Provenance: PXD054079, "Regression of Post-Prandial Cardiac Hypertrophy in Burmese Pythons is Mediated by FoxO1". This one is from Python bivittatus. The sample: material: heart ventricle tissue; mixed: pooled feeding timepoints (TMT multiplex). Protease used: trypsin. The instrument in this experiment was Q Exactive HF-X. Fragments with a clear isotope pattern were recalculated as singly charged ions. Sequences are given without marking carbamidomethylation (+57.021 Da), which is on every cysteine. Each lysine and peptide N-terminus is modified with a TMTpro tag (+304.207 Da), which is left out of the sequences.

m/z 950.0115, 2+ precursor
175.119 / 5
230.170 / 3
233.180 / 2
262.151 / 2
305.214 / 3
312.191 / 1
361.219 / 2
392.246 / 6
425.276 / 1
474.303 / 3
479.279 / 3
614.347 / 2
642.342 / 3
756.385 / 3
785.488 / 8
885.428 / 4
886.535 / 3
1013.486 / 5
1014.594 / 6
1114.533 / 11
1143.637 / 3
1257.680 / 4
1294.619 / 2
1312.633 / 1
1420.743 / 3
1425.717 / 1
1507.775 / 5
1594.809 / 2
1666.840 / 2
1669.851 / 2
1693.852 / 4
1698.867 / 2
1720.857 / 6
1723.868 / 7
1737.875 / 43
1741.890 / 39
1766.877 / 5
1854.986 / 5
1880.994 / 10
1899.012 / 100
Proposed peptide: SSYNEQTPTIIVSR, probability 99%
Modified residues: only the fixed ones
Calculated monoisotopic mass: 1898.0070 Da
Precursor error: +0.8 ppm
Species: Python bivittatus
Fragment matches: 175.119 -> y1, 262.151 -> y2, 305.214 -> whole tag, 312.191 -> int(PTI), 361.219 -> y3, 392.246 -> b1, 425.276 -> int(PTII), 474.303 -> y4, 479.279 -> b2, 614.347 -> a3, 642.342 -> b3, 756.385 -> b4, 785.488 -> y7, 885.428 -> b5, 886.535 -> y8, 1013.486 -> b6, 1014.594 -> y9, 1114.533 -> b7, 1143.637 -> y10, 1257.680 -> y11, 1294.619 -> b9-18, 1312.633 -> b9, 1420.743 -> y12, 1425.717 -> b10, 1507.775 -> y13, 1899.012 -> precursor